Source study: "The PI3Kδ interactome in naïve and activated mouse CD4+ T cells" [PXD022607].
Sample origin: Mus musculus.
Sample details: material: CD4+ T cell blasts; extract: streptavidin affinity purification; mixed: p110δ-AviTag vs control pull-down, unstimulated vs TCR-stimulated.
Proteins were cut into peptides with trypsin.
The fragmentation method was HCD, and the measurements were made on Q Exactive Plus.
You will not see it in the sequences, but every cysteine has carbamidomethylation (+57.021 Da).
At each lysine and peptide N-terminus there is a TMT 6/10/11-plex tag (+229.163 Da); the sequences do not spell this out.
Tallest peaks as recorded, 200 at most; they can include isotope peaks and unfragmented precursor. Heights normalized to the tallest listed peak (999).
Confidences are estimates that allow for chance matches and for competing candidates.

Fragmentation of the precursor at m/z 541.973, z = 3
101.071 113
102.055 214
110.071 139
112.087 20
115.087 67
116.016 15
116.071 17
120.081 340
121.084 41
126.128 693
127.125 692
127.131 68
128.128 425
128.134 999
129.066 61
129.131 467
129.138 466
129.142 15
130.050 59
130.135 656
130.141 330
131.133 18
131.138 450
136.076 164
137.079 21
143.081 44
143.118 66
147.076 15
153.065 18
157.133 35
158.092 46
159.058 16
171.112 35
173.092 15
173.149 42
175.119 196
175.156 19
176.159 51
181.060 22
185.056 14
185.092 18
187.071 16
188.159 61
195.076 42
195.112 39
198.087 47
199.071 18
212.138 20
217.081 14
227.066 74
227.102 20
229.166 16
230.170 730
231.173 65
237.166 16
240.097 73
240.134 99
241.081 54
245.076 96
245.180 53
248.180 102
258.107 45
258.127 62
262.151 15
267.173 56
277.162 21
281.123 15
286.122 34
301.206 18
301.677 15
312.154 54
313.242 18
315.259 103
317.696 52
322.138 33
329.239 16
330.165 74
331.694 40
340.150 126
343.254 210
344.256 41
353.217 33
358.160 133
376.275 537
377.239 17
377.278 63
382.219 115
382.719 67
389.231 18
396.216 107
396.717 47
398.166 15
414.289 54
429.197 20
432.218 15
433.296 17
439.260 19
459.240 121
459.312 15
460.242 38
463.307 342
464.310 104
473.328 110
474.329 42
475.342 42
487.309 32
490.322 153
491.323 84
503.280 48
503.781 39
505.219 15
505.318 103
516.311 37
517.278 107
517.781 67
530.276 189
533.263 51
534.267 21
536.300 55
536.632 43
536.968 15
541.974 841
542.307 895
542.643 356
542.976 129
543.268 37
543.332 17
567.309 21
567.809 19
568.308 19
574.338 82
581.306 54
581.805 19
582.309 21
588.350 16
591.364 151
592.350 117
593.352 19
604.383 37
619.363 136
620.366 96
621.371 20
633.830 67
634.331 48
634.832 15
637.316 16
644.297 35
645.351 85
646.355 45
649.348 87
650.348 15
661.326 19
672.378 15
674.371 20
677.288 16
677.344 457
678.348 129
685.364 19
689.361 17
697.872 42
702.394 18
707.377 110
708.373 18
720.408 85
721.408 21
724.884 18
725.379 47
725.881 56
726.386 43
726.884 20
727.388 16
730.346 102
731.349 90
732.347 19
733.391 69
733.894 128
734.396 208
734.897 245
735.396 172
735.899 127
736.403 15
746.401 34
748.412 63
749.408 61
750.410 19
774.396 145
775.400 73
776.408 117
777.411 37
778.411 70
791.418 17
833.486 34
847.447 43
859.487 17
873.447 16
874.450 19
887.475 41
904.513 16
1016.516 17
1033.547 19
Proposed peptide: FREELEQSK
ID confidence: 99%
PTMs: only the fixed ones
Share of listed intensity explained: 59%
Backbone bonds with an ion: 8 of 8
Organism: Mus musculus
Stretches of unproven order: none
Fragment ions: 101.07 imm. Q | 102.06 imm. E | 112.09 imm. R-NH3 | 120.08 imm. F | 121.08 imm. F isotope | 126.13 reporter ion | 127.13 reporter ion | 127.13 reporter ion | 128.13 reporter ion | 128.13 reporter ion | 129.13 reporter ion | 129.14 reporter ion | 129.14 reporter ion | 130.14 reporter ion | 130.14 reporter ion | 131.13 reporter ion | 131.14 reporter ion | 230.17 intact tag | 231.17 intact tag isotope | 267.17 b2++ | 331.69 b3++ | 376.28 y1 | 377.24 b1 | 377.28 y1 isotope | 396.22 b4++ | 396.72 b4++ isotope | 463.31 y2 | 464.31 y2 isotope | 516.31 b2-NH3 | 517.28 b6++ | 517.78 b6++ isotope | 536.30 p-NH3+++ | 536.63 p-NH3+++ isotope | 536.97 p-NH3+++ 2nd isotope | 541.97 p+++ | 542.31 p+++ isotope | 542.64 p+++ 2nd isotope | 542.98 p+++ 3rd isotope | 574.34 y3-NH3 | 581.31 b7++ | 581.81 b7++ isotope | 582.31 b7++ 2nd isotope | 591.36 y3 | 645.35 b3-NH3 | 646.36 b3-NH3 isotope | 702.39 y4-H2O | 720.41 y4 | 721.41 y4 isotope | 774.40 b4-NH3 | 775.40 b4-NH3 isotope | 791.42 b4 | 833.49 y5 | 887.48 b5-NH3 | 904.51 b5 | 1016.52 b6-NH3 | 1033.55 b6